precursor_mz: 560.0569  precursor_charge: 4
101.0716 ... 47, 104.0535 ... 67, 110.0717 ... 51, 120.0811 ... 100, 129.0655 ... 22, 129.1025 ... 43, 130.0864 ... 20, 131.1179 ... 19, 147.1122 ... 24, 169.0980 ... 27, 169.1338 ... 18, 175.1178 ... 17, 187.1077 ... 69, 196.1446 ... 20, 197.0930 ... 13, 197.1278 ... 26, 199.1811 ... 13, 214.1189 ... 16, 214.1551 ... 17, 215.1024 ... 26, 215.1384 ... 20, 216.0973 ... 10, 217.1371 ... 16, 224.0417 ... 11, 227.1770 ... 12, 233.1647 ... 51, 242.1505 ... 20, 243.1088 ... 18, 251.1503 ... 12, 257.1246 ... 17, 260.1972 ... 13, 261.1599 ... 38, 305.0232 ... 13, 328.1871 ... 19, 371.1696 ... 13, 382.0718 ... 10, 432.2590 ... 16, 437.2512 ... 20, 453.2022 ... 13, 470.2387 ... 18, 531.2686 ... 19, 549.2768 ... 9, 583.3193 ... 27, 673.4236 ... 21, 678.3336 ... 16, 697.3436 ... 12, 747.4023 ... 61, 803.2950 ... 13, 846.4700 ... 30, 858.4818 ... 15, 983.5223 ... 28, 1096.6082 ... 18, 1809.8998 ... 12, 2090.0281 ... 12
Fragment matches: 147.1122 -> y1 +K, 432.2590 -> y3 +RE, 747.4023 -> y6 +LSD, 846.4700 -> y7 +V, 983.5223 -> y8 +H, 1096.6082 -> y9 +L, 214.1189 -> b2 +VN, 470.2387 -> b4 +QQ, 583.3193 -> b5 +L, 129.1025 -> y1-H2O, 130.0864 -> y1-NH3, 197.0930 -> b2-NH3, 453.2022 -> b4-NH3, 697.3436 -> b6-NH3, 371.1696 -> int(NQQ), 437.2512 -> int(SVLH), 101.0716 -> Imm-Q, 104.0535 -> Imm-M, 110.0717 -> Imm-H
Peptide: VNQQLMLQSVLHVLSDREK
Certainty: confident, 99%
Molecular formula: C96H165N29O30S
Share of listed intensity explained: 41%
Backbone bonds with an ion: 9 of 18
Protein's organism: Bacillus subtilis
Measured neutral mass: 2236.198 Da
Order not fixed by the main ion series: V1-N2, M6-V10, L14-D16, R17-E18

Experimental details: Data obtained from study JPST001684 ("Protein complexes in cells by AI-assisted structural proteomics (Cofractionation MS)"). Sample organism: Bacillus subtilis subsp. subtilis str. 168. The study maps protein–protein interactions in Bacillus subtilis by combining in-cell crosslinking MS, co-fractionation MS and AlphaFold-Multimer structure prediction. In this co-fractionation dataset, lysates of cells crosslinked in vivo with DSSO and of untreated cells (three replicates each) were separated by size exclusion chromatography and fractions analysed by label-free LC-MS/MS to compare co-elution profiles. Recorded for this sample: strain: 168. Protease: trypsin. The spectra were recorded on Q Exactive.